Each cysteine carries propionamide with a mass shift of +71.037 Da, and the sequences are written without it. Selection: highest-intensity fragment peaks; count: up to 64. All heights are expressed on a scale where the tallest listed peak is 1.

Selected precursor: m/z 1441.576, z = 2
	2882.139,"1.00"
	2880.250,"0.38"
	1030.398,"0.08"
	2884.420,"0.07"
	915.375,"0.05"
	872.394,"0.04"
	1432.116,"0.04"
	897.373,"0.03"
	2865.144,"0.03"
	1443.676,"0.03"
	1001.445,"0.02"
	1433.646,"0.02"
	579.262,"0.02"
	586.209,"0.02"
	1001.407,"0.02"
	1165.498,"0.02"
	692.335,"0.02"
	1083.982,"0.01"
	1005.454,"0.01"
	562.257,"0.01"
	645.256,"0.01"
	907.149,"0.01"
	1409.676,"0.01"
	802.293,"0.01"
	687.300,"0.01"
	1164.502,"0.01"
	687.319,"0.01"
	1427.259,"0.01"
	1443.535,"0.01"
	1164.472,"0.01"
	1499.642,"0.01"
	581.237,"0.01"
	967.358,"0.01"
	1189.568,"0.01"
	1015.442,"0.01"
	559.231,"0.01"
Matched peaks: y5 at 687.319 | y7 +GQ at 872.394 | y8 +E at 1001.445 | y9 +Y at 1164.502 | b5 at 586.209 | b7 +SE at 802.293 | b8 +L at 915.375 | b9 +D at 1030.398 | b8-H2O at 897.373 | y9 M+1 at 1165.498
Best candidate: SGYDYSELDPEMEMAYEGQYDAYR
Probability: 0.90
Theoretical neutral mass: 2881.1371 Da | Backbone bonds with an ion: 8 of 23 | Neutral mass: 2881.137 Da

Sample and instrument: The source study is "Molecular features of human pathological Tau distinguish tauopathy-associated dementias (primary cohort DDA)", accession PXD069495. The sample was obtained from Homo sapiens. Conditions of this sample: material: cerebral cortex; clinical group: chronic traumatic encephalopathy; extract: sarkosyl-insoluble fraction. Proteins were digested with trypsin. Analysis was carried out on timsTOF Pro.